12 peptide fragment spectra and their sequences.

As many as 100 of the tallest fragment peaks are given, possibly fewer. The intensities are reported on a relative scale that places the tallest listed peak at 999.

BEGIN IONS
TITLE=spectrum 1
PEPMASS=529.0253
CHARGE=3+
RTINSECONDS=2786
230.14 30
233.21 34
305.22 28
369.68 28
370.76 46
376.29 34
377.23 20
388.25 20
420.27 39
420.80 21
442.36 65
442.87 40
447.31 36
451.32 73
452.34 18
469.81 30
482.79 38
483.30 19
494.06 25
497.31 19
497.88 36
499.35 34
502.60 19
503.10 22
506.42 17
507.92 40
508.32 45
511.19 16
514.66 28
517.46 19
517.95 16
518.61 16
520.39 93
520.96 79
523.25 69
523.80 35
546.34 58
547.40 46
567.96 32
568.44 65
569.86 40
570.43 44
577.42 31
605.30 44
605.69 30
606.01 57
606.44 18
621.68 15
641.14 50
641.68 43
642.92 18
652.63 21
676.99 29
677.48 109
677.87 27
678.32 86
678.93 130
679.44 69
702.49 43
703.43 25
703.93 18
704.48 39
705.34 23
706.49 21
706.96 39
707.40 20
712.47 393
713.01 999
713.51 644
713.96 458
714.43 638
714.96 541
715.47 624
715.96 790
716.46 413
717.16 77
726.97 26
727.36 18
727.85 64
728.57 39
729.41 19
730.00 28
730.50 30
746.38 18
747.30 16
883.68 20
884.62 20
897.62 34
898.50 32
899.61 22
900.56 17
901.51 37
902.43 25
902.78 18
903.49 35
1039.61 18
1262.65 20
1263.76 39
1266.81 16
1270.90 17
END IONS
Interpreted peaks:
b1 376.29
b2 447.31
y1 451.32
y1 isotope 452.34
y4++ 520.39
b3 546.34
b6++ 567.96
y5++ 569.86
b5 702.49
b5 isotope 703.43
y2 883.68
First choice: [TMTpro]-AAVGVK[TMTpro]K[TMTpro]
ID confidence: 0.90
Neutral mass: 1584.054 Da

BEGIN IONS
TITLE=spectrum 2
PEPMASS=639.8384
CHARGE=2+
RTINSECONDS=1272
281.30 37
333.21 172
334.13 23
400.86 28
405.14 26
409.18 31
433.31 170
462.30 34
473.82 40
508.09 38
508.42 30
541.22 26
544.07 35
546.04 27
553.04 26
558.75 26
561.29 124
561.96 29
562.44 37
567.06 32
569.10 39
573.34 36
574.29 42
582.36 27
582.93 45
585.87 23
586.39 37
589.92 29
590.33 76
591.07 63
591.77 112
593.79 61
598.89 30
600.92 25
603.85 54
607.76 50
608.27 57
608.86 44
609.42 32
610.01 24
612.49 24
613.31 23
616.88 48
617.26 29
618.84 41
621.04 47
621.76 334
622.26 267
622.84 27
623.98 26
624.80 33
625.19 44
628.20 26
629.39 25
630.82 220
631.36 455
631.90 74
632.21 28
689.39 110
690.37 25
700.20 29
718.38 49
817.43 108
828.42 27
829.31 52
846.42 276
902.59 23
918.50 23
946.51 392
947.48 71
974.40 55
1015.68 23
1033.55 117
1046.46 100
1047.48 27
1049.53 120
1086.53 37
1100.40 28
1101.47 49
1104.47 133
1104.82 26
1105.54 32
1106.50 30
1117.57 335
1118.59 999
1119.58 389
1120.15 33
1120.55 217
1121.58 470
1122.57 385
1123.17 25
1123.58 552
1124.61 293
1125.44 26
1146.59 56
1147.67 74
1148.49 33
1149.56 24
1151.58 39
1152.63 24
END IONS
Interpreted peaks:
y3 333.21
b1 433.31
y4 462.30
b2 561.29
y5 590.33
parent-H2O++ 630.82
b3 689.39
b3 isotope 690.37
y6 718.38
b4 817.43
y7-H2O 828.42
y7 846.42
b5 946.51
b5 isotope 947.48
b6 1033.55
b7-H2O 1086.53
b7 1104.47
First choice: [TMTpro]-QQQQESAR
ID confidence: 0.99
Neutral mass: 1277.662 Da

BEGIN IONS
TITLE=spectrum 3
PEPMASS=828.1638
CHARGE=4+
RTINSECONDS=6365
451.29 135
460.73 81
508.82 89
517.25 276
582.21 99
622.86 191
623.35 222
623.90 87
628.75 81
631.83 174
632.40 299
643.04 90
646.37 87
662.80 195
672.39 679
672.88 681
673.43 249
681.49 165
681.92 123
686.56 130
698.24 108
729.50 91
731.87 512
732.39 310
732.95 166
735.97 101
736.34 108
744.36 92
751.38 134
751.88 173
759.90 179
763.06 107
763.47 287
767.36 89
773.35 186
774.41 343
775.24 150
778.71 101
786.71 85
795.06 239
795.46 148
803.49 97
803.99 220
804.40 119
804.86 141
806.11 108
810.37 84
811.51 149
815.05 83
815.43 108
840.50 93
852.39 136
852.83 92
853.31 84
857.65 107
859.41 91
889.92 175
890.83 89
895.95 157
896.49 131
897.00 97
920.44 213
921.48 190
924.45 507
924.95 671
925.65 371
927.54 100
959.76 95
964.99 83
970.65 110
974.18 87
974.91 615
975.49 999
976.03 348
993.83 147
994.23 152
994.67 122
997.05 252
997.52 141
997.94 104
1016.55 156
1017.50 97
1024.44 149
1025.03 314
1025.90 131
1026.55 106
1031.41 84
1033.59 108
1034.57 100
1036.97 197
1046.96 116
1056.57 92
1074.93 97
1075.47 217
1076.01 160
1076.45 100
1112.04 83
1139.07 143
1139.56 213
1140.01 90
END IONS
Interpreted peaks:
y4 517.25
y5 646.37
b4 773.35
y7 774.41
y7 isotope 775.24
y16++ 852.39
y17++ 895.95
b5 920.44
y18++ 924.45
y19++ 974.91
y9 1016.55
y9 isotope 1017.50
y20++ 1024.44
b6 1033.59
First choice: [TMTpro]-SYFAFLQTVTGSGMSEVIANQGAENVER
ID confidence: 0.99
Neutral mass: 3308.626 Da

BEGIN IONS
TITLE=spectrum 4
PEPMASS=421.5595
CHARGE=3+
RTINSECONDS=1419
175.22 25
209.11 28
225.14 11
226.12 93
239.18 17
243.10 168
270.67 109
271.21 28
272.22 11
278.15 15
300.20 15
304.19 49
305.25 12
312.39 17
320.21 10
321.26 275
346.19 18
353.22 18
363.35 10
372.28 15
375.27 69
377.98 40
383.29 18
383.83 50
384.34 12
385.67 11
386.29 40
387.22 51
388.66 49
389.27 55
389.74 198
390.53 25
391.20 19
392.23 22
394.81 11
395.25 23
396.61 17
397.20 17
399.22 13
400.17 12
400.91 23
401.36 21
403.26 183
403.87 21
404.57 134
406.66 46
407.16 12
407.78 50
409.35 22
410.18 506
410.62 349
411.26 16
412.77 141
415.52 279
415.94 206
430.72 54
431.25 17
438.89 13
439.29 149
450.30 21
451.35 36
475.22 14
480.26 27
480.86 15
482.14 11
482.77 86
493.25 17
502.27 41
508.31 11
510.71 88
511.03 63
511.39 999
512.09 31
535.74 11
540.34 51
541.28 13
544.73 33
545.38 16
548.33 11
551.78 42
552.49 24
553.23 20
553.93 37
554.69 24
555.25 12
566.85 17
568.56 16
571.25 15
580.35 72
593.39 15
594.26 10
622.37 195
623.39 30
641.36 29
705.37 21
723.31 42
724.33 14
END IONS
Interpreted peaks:
y1 175.22
y4++ 270.67
y2 304.19
y5++ 321.26
b1 392.23
y3 403.26
parent-H2O+++ 415.94
y4 540.34
y4 isotope 541.28
b3 622.37
y5 641.36
b4 723.31
b4 isotope 724.33
First choice: [TMTpro]-STETHVER
ID confidence: 0.99
Neutral mass: 1261.657 Da

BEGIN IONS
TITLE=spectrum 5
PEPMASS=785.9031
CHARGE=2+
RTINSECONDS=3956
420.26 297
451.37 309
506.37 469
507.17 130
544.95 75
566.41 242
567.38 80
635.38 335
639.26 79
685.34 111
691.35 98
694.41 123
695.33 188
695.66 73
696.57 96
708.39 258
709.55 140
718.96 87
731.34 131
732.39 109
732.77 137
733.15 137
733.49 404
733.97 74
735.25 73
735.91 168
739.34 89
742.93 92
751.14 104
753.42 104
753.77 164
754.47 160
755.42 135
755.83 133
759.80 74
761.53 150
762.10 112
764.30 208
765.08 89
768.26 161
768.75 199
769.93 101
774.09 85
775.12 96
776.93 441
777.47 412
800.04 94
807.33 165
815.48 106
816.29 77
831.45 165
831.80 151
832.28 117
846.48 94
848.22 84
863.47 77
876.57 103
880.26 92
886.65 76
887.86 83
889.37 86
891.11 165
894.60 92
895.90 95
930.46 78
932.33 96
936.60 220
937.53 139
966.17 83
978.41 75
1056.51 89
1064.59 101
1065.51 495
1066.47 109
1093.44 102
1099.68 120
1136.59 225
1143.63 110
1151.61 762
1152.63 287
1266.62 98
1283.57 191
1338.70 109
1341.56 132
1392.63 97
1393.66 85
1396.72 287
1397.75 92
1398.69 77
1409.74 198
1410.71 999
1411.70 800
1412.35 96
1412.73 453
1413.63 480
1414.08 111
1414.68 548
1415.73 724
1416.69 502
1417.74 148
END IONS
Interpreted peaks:
b1 420.26
y4 506.37
y4 isotope 507.17
a3 566.41
y5 635.38
b4-NH3 691.35
b4 708.39
b4 isotope 709.55
y6 764.30
parent-H2O++ 776.93
y7-NH3 846.48
y7 863.47
y9 1064.59
b7 1065.51
b7 isotope 1066.47
b8 1136.59
y10 1151.61
y10 isotope 1152.63
b9-NH3 1266.62
b9 1283.57
b10 1396.72
b10 isotope 1397.75
First choice: [TMTpro]-DSSNVEEAFLR
ID confidence: 0.99
Neutral mass: 1569.792 Da

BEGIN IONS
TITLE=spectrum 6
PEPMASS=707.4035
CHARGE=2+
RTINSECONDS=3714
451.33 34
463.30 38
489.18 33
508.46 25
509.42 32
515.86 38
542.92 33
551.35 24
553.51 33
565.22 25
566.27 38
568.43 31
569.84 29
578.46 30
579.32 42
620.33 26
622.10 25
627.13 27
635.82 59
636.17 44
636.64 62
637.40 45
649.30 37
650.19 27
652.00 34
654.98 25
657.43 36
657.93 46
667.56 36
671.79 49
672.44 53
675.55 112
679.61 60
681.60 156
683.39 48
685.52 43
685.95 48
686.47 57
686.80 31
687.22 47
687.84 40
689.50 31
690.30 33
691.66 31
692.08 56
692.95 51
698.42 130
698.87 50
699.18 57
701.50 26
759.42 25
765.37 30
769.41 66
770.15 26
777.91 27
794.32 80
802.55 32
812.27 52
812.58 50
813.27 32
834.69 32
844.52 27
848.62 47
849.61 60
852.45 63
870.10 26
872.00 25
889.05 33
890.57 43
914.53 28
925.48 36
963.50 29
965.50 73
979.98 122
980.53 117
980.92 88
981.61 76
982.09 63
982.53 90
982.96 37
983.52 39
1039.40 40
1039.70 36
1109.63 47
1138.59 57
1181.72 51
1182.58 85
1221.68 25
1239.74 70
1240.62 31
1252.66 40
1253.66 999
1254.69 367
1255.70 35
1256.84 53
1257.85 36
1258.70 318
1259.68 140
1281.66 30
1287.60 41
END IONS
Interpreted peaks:
y4 489.18
b4 649.30
parent-H2O++ 698.42
y6 765.37
b5-H2O 794.32
y7 852.45
b6 925.48
y8 965.50
b8 1138.59
b9-H2O 1221.68
b9 1239.74
b9 isotope 1240.62
First choice: [TMTpro]-GSLSYLNVTR
ID confidence: 0.90
Neutral mass: 1412.792 Da

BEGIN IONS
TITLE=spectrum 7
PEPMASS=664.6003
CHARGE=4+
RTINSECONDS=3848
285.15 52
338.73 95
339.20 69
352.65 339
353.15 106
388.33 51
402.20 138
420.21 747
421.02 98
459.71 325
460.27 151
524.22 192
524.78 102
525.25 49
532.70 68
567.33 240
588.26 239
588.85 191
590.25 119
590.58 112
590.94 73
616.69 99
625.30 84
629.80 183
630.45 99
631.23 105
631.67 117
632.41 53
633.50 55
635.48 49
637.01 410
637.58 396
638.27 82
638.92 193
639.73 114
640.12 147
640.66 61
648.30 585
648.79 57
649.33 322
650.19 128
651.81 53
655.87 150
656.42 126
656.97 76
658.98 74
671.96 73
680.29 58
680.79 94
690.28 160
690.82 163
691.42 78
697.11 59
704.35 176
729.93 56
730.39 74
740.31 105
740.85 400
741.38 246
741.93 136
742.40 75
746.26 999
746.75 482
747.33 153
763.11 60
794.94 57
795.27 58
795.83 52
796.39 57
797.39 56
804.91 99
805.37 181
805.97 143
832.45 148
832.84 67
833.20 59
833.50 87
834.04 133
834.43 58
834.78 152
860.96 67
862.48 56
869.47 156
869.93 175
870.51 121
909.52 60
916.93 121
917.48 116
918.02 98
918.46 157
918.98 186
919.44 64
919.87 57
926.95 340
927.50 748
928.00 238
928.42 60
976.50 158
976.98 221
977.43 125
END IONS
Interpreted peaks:
b3++ 352.65
y3-H2O or b4++ 402.20
y3 or b1 420.21
b5++ 459.71
b6++ 524.22
b2 567.33
b7++ 588.26
b11+++ 637.01
b8++ 638.92
y5 648.30
b3 704.35
y10++ 740.85
y16+++ or b14+++ 746.26
y6 747.33
y11++ 804.91
y12++ 869.93
b5 918.46
y13++ 926.95
y14++ 976.98
First choice: [TMTpro]-DFHVDEQTTVK[TMTpro]VPMMNR
ID confidence: 0.99
Neutral mass: 2654.372 Da

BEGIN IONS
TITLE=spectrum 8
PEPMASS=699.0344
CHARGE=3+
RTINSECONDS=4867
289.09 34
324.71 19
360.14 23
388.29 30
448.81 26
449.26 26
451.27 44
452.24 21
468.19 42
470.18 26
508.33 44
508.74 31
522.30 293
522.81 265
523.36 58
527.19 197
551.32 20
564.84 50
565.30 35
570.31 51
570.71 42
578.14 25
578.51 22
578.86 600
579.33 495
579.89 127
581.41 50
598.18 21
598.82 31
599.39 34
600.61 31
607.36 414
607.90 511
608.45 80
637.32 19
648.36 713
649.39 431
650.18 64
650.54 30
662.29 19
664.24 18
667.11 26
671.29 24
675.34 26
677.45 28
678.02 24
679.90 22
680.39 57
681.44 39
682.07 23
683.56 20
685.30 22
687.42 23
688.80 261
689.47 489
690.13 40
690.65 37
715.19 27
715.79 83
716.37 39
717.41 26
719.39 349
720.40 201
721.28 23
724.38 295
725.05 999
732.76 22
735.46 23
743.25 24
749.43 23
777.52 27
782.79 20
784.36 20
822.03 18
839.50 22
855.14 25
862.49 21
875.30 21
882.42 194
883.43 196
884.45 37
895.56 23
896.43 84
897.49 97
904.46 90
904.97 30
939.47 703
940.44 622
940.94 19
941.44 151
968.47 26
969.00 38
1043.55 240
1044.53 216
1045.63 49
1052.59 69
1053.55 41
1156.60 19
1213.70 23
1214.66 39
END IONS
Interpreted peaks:
y2 289.09
y3 388.29
b1 468.19
b7++ 522.30
y9++ 527.19
y4 551.32
b8++ 578.86
b2 581.41
b9++ 607.36
y5 648.36
b3-H2O 677.45
b10++ 688.80
y6 719.39
y6 isotope 720.40
b11++ 724.38
b5 839.50
y7 882.42
b6 896.43
b14++ 904.46
y8 939.47
b7 1043.55
y9 1052.59
y9 isotope 1053.55
b8 1156.60
b9 1213.70
First choice: [TMTpro]-YLNSGGFIGYAPYVNR
ID confidence: 0.99
Neutral mass: 2094.081 Da

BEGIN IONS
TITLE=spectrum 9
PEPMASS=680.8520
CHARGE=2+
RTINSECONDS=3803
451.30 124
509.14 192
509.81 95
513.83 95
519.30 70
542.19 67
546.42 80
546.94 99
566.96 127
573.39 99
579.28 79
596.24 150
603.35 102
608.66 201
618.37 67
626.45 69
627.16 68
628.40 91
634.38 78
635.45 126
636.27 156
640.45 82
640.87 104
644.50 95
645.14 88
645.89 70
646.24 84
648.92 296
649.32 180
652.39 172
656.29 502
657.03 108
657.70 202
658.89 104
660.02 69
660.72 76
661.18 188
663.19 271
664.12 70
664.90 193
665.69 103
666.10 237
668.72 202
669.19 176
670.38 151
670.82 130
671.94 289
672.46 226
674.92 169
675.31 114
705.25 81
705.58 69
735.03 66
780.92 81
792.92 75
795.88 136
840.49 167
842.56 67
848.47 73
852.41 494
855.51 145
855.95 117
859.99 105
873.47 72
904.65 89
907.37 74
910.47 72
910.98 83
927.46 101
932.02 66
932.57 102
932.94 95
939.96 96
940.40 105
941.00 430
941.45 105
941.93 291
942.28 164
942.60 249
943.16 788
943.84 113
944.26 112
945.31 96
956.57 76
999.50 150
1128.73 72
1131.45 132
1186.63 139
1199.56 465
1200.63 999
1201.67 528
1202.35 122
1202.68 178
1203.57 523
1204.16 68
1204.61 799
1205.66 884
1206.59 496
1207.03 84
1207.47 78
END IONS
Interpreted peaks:
b2 509.14
a3 628.40
b3 656.29
parent-H2O++ 671.94
y6 705.25
b5 840.49
y7 852.41
b6 927.46
y8 999.50
b8 1186.63
First choice: [TMTpro]-GFFPSSC[Carbamidomethyl]VR
ID confidence: 0.90
Neutral mass: 1359.689 Da

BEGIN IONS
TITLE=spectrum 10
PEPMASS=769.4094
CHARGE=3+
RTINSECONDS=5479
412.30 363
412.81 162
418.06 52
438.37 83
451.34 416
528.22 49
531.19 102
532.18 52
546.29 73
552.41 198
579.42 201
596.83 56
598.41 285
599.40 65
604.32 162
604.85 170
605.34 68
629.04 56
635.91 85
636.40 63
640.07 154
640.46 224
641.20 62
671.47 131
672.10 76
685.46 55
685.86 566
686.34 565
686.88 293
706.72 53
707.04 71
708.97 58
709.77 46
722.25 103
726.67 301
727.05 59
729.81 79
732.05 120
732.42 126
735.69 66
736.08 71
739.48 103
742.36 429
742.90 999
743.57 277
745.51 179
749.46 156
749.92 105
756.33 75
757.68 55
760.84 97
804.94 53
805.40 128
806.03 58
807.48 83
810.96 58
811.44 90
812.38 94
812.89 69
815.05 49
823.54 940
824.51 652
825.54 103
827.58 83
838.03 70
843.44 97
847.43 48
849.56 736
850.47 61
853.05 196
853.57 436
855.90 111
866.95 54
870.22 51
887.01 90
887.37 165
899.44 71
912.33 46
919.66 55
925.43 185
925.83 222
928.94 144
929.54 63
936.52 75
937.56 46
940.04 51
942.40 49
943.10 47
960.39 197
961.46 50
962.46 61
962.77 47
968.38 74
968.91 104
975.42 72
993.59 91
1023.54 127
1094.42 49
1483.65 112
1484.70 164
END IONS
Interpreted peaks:
y4++ 412.30
y1 451.34
y2 598.41
y2 isotope 599.40
b8++ 604.32
b3 636.40
b9++ 685.86
y3 726.67
b10++ 742.36
y4 823.54
b13++ 928.94
y5 936.52
y5 isotope 937.56
b10 1483.65
First choice: [TMTpro]-MAEDEVEVYIPQFK[TMTpro]
ID confidence: 0.90
Neutral mass: 2305.206 Da

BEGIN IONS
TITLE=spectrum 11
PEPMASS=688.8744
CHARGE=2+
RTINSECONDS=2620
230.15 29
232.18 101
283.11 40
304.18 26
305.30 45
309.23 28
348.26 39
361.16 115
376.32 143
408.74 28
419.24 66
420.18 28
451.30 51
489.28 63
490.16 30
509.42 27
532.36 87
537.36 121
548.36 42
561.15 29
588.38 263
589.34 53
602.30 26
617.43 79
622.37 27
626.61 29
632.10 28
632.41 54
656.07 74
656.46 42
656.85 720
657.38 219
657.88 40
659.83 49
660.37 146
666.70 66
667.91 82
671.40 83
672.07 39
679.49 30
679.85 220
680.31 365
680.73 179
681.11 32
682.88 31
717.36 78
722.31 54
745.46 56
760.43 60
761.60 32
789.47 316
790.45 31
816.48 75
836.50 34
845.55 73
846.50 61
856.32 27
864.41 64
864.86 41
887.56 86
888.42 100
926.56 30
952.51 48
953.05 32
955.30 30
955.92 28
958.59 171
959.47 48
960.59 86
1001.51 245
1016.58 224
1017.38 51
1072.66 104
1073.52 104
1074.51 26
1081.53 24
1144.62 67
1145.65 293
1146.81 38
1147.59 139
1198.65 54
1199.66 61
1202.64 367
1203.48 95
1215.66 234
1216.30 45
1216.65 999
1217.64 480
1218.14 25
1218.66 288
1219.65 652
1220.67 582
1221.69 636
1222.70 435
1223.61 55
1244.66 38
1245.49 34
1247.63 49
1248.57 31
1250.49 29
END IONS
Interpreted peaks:
y2 232.18
a1 348.26
y3 361.16
b1 376.32
b2 489.28
b3 617.43
y6 632.41
parent-H2O++ 680.31
b4 745.46
y7 760.43
y7 isotope 761.60
b5 816.48
b6 887.56
y8 888.42
y9 1001.51
b7 1016.58
b7 isotope 1017.38
b8 1145.65
b8 isotope 1146.81
b9 1202.64
b9 isotope 1203.48
First choice: [TMTpro]-ALQQAAEEGR
ID confidence: 0.99
Neutral mass: 1375.734 Da

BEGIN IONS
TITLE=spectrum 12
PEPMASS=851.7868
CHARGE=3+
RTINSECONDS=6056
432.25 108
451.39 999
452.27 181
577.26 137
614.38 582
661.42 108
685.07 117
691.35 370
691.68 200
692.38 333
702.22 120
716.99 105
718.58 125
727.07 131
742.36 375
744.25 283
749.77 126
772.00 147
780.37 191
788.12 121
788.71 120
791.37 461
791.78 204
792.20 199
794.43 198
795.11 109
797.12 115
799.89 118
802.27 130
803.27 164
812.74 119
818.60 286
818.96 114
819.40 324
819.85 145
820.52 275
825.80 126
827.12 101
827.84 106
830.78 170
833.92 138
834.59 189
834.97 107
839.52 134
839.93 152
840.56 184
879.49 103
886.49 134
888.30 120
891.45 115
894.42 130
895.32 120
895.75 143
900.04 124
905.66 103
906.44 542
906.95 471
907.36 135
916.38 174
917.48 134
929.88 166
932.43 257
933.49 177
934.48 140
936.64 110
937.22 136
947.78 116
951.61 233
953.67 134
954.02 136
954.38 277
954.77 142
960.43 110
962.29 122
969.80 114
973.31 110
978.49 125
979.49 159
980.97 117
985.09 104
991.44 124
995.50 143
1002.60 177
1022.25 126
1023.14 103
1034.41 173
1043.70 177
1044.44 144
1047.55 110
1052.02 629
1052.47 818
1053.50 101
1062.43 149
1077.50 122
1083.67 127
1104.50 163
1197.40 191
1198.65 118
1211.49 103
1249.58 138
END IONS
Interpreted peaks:
y1 451.39
y1 isotope 452.27
y2 614.38
b3 691.35
b10++ 727.07
y3 742.36
b11-H2O++ 791.37
y11++ 819.40
b13++ 906.44
b15++ 1052.47
First choice: [TMTpro]-WTVPEGEFDSFVIQYK[TMTpro]
ID confidence: 0.90
Neutral mass: 2552.339 Da

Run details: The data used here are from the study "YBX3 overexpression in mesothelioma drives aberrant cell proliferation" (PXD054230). The origin of the sample is Homo sapiens. Experimental condition: material: cultured cells; mixed conditions: mesothelioma patient-derived cell lines 7T, 8T, 13T and healthy primary control cells. Enzyme: trypsin. The measurements used Orbitrap Fusion Lumos as the mass spectrometer and CID for fragmentation. Fragments were measured at unit resolution, so match them within 0.5 m/z.